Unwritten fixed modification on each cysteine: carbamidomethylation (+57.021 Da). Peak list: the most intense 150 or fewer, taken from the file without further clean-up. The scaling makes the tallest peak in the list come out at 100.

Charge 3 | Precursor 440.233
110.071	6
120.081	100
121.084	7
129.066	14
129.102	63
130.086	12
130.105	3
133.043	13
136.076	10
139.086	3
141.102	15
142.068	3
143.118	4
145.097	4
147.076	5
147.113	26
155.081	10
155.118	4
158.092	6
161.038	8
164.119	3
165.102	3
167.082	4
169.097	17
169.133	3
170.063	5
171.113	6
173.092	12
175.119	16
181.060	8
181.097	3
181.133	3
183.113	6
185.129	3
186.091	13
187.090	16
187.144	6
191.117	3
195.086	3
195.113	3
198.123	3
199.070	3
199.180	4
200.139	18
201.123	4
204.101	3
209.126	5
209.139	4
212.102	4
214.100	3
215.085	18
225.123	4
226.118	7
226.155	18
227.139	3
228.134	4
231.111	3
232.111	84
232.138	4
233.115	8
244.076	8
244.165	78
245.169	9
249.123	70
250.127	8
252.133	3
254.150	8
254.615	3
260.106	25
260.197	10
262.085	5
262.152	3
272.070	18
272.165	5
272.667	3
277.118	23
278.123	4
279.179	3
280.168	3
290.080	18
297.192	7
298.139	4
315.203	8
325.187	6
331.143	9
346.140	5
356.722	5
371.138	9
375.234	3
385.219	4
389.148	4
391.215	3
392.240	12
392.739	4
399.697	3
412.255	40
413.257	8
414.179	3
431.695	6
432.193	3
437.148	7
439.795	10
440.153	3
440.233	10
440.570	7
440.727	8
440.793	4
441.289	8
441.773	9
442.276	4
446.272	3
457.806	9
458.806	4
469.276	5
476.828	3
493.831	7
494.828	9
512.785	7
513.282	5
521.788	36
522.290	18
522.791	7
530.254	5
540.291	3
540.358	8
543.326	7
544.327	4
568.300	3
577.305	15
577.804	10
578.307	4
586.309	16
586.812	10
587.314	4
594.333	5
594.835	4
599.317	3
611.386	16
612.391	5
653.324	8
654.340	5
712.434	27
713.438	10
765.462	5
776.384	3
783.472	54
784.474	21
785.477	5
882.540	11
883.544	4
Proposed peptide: FECVATAKPAPK, probability 0.99
Mods: only the fixed ones | Bond coverage: 10 of 11 | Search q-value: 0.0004 | Precursor neutral mass: 1317.677 Da | Order taken from the database: A7-K8
Peak identities: 147.11 is y1 | 244.17 is y2 | 315.20 is y3 | 412.26 is y4 | 611.39 is y6 | 712.43 is y7 | 356.72 is y7^2 | 783.47 is y8 | 392.24 is y8^2 | 882.54 is y9 | 521.79 is y10^2 | 586.31 is y11^2 | 277.12 is b2 | 437.15 is b3 | 129.10 is y1-H2O | 130.09 is y1-NH3 | 226.16 is y2-H2O | 227.14 is y2-NH3 | 297.19 is y3-H2O | 765.46 is y8-H2O | 512.79 is y10-H2O^2 | 577.31 is y11-H2O^2 | 249.12 is a2 | 440.23 is precursor^3 | 141.10 is internal PA-CO | 143.12 is internal VA-CO | 145.10 is internal AT-CO | 155.08 is internal AT-H2O | 169.10 is internal PA | 171.11 is internal VA | 173.09 is internal AT | 200.14 is internal AK | 232.11 is internal CV-CO | 260.11 is internal CV | 262.09 is internal EC-CO | 272.07 is internal EC-H2O | 290.08 is internal EC | 331.14 is internal CVA | 371.14 is internal ECV-H2O | 389.15 is internal ECV | 432.19 is internal CVAT | 120.08 is F immonium | 133.04 is C(cam) immonium | 121.08 is F immonium+i | 130.11 is y1-H2O+i | 233.12 is internal CV-CO+i | 245.17 is y2+i | 250.13 is a2+i | 278.12 is b2+i | 392.74 is y8^2+i | 413.26 is y4+i | 440.57 is precursor^3+i | 513.28 is y10-H2O^2+i | 522.29 is y10^2+i | 522.79 is y10^2+2i | 577.80 is y11-H2O^2+i | 578.31 is y11-H2O^2+2i | 586.81 is y11^2+i | 587.31 is y11^2+2i | 612.39 is y6+i | 713.44 is y7+i | 784.47 is y8+i | 785.48 is y8+2i | 883.54 is y9+i

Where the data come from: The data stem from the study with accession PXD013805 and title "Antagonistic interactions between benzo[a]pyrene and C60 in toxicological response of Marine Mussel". Sample organism: Mytilus galloprovincialis. The sample: material: digestive gland. enzyme=trypsin. Analysis was carried out on LTQ Orbitrap Velos.